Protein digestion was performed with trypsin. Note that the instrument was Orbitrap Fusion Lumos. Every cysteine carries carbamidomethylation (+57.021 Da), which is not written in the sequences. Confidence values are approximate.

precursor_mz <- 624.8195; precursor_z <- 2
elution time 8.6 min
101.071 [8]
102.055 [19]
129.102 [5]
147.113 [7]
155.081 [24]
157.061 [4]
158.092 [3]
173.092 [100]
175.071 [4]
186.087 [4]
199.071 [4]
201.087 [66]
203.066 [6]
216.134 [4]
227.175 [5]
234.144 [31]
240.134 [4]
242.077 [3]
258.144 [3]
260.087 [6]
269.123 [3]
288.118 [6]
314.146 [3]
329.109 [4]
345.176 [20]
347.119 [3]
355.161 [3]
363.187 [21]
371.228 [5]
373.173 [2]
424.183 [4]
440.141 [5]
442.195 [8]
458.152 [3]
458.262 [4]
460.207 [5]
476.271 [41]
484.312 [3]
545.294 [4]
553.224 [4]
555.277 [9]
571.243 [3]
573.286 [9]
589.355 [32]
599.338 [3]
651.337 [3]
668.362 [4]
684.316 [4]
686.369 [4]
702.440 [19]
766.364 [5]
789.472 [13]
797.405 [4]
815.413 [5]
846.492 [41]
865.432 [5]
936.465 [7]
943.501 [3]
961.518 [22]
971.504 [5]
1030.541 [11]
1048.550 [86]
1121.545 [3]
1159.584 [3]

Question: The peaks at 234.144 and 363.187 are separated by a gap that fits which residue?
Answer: Between the peaks lies a gap of 129.043, matching glutamate (E), for which the residue mass is 129.043.

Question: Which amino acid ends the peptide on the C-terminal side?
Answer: K, that is, lysine.

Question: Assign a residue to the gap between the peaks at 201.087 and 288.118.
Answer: gap=87.031; residue=serine (S); residue mass=87.032

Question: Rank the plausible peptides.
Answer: AESDGSLLLESK
ID confidence: very strong

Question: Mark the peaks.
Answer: imm. E (102.06); y1-H2O (129.10); y1 (147.11); a2 (173.09); internal SD-CO (175.07); b2 (201.09); internal SD (203.07); y2-H2O (216.13); internal LL (227.18); y2 (234.14); internal GSL-H2O (240.13); internal SDG-H2O (242.08); internal GSL (258.14); internal SDG (260.09); b3 (288.12); y3-H2O (345.18); internal SDGS (347.12); y3 (363.19); internal GSLL (371.23); internal DGSL (373.17); y4-H2O (458.26); y4 (476.27); y5 (589.36); y6 (702.44); y7 (789.47); y8 (846.49); y9-H2O (943.50); y9 (961.52); y10-H2O (1030.54); y10 (1048.55); y11-H2O (1159.58)

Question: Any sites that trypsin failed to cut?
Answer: None were missed.

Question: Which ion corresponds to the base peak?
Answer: The annotation at m/z 173.092 is a2, which stands for the first 2 residues (AE), charge 1+, minus CO.

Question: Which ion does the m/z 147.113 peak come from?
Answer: m/z 147.113 is labelled y1, which refers to the last residue (K), charge 1+.

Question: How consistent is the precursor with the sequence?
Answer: Calculation gives m/z 624.8195, hence an error of -0.1 ppm.